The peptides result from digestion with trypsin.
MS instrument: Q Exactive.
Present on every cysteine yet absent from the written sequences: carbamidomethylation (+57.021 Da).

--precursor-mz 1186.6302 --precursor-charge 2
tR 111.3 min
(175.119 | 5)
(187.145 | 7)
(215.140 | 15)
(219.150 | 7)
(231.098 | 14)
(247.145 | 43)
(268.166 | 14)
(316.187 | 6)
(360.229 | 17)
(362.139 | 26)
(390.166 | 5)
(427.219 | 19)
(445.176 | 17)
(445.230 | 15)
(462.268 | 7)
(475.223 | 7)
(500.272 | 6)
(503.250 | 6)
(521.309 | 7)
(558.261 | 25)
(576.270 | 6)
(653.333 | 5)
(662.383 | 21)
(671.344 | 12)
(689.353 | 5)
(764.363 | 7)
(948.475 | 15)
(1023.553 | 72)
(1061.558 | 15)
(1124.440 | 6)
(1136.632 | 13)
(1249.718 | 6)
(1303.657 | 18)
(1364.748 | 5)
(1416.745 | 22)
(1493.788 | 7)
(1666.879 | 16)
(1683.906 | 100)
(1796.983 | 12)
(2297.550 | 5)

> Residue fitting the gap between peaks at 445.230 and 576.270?
The interval measures 131.040 and matches methionine (M), residue mass 131.040.

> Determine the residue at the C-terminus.
R = arginine.

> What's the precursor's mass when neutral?
2371.246 Da, which is the difference m/z − 1.00728 multiplied by 2.

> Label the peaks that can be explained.
175.12 (y1 +R) | 462.27 (y4 +SSL) | 662.38 (y6 +SL) | 948.48 (y9 +GND) | 1061.56 (y10 +L) | 1303.66 (y12 +NQ) | 1416.75 (y13 +L) | 1683.91 (y16 +PGI) | 1796.98 (y17 +L) | 215.14 (b2 +TI) | 316.19 (b3 +T) | 445.23 (b4 +E) | 576.27 (b5 +M) | 689.35 (b6 +L) | 1666.88 (y16-NH3) | 427.22 (b4-H2O) | 558.26 (b5-H2O) | 671.34 (b6-H2O) | 187.15 (a2) | 231.10 (int TE) | 268.17 (int LPG) | 362.14 (int TEM) | 475.22 (int ITEM)

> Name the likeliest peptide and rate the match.
TITEMLPGILNQLGNDSLSSLR [99%]
Another precursor seems to contribute: VFIMDNCEDIIPEYLNFIK (2+), giving 247.15 (b2) | 360.23 (b3) | 521.31 (y4) | 1023.55 (y8) | 1124.44 (b9) | 1136.63 (y9) | 1249.72 (y10) | 1364.75 (y11) | 1493.79 (y12)